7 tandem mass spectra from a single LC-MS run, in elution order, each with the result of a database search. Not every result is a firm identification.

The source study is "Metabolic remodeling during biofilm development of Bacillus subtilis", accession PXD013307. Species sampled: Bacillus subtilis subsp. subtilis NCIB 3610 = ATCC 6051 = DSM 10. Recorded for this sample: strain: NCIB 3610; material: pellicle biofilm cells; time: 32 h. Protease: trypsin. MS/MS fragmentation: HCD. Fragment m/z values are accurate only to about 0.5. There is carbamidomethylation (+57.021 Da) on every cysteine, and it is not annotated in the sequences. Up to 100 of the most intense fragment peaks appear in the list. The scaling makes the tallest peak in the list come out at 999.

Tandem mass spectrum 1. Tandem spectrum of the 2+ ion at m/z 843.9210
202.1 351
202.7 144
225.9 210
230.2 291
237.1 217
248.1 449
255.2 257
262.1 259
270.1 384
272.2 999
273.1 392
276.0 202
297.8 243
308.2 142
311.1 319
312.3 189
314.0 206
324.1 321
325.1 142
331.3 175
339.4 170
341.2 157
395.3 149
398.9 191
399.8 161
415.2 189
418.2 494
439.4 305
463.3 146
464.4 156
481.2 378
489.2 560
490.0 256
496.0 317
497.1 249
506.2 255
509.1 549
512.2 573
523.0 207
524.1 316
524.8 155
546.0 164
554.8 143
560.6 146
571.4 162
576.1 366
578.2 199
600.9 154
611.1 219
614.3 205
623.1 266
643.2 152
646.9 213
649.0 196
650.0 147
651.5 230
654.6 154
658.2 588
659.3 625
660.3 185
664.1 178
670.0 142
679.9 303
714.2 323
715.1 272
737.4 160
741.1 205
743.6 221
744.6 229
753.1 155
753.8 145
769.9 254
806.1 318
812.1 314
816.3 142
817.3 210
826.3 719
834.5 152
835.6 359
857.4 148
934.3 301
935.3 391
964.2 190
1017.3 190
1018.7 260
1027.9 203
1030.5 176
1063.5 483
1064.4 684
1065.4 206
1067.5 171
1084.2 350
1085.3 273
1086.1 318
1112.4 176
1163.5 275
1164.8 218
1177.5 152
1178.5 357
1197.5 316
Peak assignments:
248.1	y2 +TK
418.2	y4 +GL
489.2	y5 +A
659.3	y7 +GI
1177.5	y12
202.1	b2 +SN
1084.2	b11
1197.5	b12 +I
481.2	a5
509.1	b5 or y11++
834.5	prec-H2O++
660.3	y7 13C
1085.3	b11 13C
Peptide: SNIGHCESAAGIAGLTK picked at isotope +1 [0.98]

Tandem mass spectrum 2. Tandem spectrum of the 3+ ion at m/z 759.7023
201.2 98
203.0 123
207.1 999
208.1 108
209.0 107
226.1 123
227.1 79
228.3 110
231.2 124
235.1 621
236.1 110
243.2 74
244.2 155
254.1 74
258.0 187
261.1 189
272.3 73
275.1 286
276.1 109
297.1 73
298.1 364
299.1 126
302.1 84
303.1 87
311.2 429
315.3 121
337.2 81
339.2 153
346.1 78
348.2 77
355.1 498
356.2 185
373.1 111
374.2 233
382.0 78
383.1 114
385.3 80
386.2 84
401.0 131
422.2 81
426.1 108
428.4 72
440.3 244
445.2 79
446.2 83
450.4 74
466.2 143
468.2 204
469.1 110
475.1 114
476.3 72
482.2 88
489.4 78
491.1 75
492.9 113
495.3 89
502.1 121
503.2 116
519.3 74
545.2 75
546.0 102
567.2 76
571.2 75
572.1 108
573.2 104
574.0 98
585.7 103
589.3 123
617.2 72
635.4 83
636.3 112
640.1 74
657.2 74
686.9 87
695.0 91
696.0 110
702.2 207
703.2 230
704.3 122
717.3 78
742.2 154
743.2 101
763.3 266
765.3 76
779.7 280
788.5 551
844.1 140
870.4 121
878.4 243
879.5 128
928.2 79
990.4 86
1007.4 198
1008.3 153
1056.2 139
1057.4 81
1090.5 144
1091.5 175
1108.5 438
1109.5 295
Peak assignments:
275.1	y2 +KK
374.2	y3 +V
475.1	y4 +T
589.3	y5 +N
763.3	y7 +SS
878.4	y8 +D
1007.4	y9 +E
1108.5	y10 +T
640.1	y12++ +GI
788.5	y15++ +PAE
844.1	y16++ +E[-18.0106]
235.1	b2 +YA
348.2	b3 +L
702.2	b7
990.4	y9-NH3
1090.5	y10-H2O
1091.5	y10-NH3
445.2	b4-H2O
502.1	b5-H2O
207.1	a2
870.4	b9 or y17-H2O++
1008.3	y9 13C
1109.5	y10 13C
Peptide: YALDGAE[-18.0106]PAEGITEDSSNTVKK [0.75]; YALD[-18.0106]GAEPAEGITEDSSNTVKK [0.05]; other [0.20]
The doubt is over which residue is modified.

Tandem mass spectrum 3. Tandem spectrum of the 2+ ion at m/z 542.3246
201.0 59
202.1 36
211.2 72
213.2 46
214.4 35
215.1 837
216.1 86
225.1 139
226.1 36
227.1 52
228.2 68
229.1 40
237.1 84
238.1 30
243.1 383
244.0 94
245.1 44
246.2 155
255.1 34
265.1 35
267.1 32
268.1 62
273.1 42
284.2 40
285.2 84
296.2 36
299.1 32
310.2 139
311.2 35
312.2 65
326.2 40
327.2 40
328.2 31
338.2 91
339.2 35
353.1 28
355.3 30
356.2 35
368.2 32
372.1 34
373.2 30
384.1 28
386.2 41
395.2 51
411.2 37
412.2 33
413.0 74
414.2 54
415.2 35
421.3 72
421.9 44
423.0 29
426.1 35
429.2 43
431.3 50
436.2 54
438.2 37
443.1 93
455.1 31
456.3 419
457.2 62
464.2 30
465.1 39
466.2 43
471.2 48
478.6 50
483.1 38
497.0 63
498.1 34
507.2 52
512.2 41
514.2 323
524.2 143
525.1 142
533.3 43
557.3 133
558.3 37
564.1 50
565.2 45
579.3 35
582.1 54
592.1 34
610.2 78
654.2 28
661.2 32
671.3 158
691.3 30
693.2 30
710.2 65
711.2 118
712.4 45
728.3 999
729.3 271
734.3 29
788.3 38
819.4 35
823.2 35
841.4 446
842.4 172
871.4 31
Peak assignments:
246.2	y2 +VK
456.3	y4 +PI
557.3	y5 +T
671.3	y6 +N
728.3	y7 +G
841.4	y8 +I
243.1	b2 +EL
356.2	b3 +I
438.2	y4-H2O
711.2	y7-NH3
225.1	b2-H2O
338.2	b3-H2O
395.2	b4-H2O
215.1	a2
457.2	y4 13C
558.3	y5 13C
712.4	y7-NH3 13C
729.3	y7 13C
842.4	y8 13C
Peptide: ELIGNTPIVK [0.99]

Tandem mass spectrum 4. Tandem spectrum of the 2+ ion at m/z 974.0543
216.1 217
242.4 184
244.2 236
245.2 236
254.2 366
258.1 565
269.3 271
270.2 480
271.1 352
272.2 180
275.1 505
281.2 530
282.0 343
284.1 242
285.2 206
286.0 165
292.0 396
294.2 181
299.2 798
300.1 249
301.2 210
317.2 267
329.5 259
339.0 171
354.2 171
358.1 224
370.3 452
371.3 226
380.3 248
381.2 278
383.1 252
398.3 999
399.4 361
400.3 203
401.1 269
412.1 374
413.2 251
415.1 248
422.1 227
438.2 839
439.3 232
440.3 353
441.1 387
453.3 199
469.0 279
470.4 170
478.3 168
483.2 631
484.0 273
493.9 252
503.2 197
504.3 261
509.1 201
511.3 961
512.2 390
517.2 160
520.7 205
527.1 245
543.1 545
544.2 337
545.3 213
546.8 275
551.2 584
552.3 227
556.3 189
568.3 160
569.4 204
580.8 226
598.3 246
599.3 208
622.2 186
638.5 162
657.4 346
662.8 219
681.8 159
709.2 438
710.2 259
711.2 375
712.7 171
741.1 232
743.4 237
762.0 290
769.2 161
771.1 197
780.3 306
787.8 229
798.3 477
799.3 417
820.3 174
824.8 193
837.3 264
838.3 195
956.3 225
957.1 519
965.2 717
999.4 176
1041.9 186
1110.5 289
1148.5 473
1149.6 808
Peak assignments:
275.1	y2 +QK
438.2	y3 +Y
551.2	y4 +I
622.2	y5 +A
709.2	y6 +S
837.3	y7 +Q
1148.5	y10 +PTI
299.2	b3 +KAV
398.3	b4 +V
511.3	b5 +L
568.3	b6 +G
798.3	b8 +TE
281.2	b3-H2O
380.3	b4-H2O
381.2	b4-NH3
399.4	b4 13C
439.3	y3 13C
512.2	b5 13C
552.3	y4 13C
710.2	y6 13C
Peptide: KAVVLGTEPTIQSAIYQK picked at isotope +1 [0.99]

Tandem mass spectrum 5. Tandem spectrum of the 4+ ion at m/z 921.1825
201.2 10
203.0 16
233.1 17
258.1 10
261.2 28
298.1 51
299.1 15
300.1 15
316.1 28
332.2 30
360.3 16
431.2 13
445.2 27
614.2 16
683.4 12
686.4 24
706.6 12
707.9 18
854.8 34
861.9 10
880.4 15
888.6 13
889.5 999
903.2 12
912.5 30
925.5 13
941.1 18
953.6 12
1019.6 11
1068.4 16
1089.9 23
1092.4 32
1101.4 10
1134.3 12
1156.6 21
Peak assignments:
332.2	y3 +GQK
445.2	y4 +I
316.1	b3 +DSL
298.1	b3-H2O
889.5	y26-H2O+++ or y26-NH3+++
Peptide: DSLVM[+15.9949]LGEHVTTDAGTGCVHTAPGHGEDDFIIGQK picked at isotope +1 [0.90]

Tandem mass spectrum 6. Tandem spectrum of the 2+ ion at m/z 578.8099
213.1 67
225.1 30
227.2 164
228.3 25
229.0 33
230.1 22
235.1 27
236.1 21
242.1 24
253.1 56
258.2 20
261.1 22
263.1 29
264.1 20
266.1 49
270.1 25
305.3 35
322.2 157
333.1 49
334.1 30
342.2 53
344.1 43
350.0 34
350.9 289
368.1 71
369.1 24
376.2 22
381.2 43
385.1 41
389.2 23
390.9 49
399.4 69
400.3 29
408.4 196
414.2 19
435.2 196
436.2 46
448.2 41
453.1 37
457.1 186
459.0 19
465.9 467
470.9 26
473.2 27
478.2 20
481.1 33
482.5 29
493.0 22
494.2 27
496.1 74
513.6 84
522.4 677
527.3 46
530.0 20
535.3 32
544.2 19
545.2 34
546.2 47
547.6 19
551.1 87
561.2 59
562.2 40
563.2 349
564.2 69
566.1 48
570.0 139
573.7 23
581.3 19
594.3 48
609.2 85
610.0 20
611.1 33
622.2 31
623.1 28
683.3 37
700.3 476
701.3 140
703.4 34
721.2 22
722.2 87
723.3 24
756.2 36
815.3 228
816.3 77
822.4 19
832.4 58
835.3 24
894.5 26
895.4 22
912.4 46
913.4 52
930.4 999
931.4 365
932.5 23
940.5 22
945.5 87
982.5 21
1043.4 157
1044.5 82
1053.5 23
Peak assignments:
322.2	y2 +FR
435.2	y3 +L
563.2	y4 +Q
700.3	y5 +H
350.9	y5++
815.3	y6 +D
408.4	y6++
930.4	y7 +D
465.9	y7++
1043.4	y8 +I
522.4	y8++
227.2	b2 +II
342.2	b3 +D
457.1	b4 +D
594.3	b5 +H
722.2	b6 +Q
835.3	b7 +L
546.2	y4-NH3
683.3	y5-NH3
912.4	y7-H2O
913.4	y7-NH3
570.0	prec-H2O++
436.2	y3 13C
564.2	y4 13C
701.3	y5 13C
723.3	b6 13C
816.3	y6 13C
931.4	y7 13C
1044.5	y8 13C
Peptide: IIDDHQLFR [0.99]

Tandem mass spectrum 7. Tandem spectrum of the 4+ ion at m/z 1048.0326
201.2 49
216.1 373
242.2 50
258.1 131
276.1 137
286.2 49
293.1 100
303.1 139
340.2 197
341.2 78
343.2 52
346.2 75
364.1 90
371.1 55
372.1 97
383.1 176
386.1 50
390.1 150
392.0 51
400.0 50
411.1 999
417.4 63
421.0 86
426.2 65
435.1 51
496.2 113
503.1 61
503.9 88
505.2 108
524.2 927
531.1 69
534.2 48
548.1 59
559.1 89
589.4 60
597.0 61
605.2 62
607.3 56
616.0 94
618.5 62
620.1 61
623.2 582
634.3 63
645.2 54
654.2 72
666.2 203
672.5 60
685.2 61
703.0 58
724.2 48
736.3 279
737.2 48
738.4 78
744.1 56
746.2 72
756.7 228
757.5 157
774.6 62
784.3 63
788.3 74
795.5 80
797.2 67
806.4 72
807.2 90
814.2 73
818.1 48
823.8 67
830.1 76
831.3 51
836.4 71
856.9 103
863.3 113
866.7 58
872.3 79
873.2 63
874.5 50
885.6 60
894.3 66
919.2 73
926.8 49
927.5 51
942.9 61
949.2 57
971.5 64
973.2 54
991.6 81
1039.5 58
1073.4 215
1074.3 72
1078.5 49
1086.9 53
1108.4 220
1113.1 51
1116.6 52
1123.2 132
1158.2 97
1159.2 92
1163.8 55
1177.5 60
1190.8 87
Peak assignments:
276.1	y2 +EK
605.2	y5 +TLD
1116.6	y9
863.3	y15++
991.6	y17++ +EQ
1073.4	y18++ +Y
1158.2	y20++ +AV
1190.8	y32+++
216.1	b2 +SQ
303.1	b3 +S
390.1	b4 +S
258.1	y2-H2O
372.1	b4-H2O
1108.4	a11 or y30+++
Peptide: SQSSNDTFPTAM[+15.9949]HVAAVLAVYEQLVPALDQLRNTLDEK picked at isotope +1 [0.90]